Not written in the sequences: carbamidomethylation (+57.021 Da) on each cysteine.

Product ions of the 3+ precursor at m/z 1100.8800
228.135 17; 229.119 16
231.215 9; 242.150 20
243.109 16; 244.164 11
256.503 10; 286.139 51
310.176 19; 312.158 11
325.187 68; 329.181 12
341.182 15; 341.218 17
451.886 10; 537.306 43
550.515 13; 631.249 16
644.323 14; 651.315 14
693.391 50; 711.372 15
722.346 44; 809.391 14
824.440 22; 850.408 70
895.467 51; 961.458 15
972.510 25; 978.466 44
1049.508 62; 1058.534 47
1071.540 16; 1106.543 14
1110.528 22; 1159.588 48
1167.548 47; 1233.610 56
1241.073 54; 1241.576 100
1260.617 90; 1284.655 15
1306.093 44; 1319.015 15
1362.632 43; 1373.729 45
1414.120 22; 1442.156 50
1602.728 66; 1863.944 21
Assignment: AVTSEALKDPDVCTDPVQLTTYAMGVNIYK picked at isotope +1
Confidence: good, 85%
Other contenders: something else (speculative, 15%)
PTMs: only the fixed ones
Elemental formula: C144H231N35O49S2
Monoisotopic mass: 3298.6101 Da
Taxon: Homo sapiens
Neutral mass: 3299.618 Da (M+1 peak)
Annotated peaks: 310.176 y2 +YK, 537.306 y4 +NI, 693.391 y6 +GV, 824.440 y7 +M, 895.467 y8 +A, 1058.534 y9 +Y, 1159.588 y10 +T, 1260.617 y11 +T, 1373.729 y12 +L, 1602.728 b15, 850.408 b16++ +P, 1241.576 y22-H2O++, 341.182 b4-H2O, 1110.528 b11-NH3, 244.164 a3, 228.135 VQ internal, 242.150 QL internal, 312.158 PDV internal, 325.187 PVQ internal, 341.218 VQL internal

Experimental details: Origin (species): Homo sapiens. Recorded for this sample: material: colon mucosa biopsy (sigmoid); clinical group: healthy control; method: nanoLC C18, Q Exactive Plus, positive DDA, label-free. Fragmented using HCD.